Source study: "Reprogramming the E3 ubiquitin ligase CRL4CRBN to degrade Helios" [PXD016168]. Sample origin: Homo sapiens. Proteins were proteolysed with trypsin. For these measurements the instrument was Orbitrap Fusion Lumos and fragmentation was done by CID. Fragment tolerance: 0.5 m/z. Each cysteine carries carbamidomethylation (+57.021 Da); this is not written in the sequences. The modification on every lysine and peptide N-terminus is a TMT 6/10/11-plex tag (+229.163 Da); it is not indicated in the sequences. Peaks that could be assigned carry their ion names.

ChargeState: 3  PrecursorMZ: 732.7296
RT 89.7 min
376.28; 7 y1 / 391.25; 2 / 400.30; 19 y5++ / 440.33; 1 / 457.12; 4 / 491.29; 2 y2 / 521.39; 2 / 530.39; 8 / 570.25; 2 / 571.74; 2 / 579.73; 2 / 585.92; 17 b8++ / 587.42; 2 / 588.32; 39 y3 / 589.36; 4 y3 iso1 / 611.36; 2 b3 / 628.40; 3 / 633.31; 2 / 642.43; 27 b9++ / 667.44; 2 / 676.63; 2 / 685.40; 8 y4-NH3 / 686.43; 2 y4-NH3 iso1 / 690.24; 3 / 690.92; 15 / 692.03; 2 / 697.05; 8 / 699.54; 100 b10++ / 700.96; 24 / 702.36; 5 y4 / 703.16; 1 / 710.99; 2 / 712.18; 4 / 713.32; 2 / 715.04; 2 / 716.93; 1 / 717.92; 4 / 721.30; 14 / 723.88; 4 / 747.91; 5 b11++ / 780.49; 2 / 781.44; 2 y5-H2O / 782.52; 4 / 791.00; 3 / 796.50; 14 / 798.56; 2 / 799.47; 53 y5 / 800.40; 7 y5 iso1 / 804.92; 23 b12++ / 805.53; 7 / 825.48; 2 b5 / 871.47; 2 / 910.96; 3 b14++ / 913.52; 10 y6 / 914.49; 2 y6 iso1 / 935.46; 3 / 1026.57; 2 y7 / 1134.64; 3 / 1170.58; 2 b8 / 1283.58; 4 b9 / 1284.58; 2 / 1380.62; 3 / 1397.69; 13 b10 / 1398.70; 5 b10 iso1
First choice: LMHLTSEELNPNPDK
Confidence: 99%
Error: +0.4 ppm | Intensity explained: 69% | Backbone bonds with an ion: 9 of 14 | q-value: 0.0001 | Protein: NudC domain-containing protein 1 (NUDCD1, Q96RS6) | Observed mass: 2195.167 Da | Residues whose order the peaks leave open: L1-H3, L4-T5, S6-E8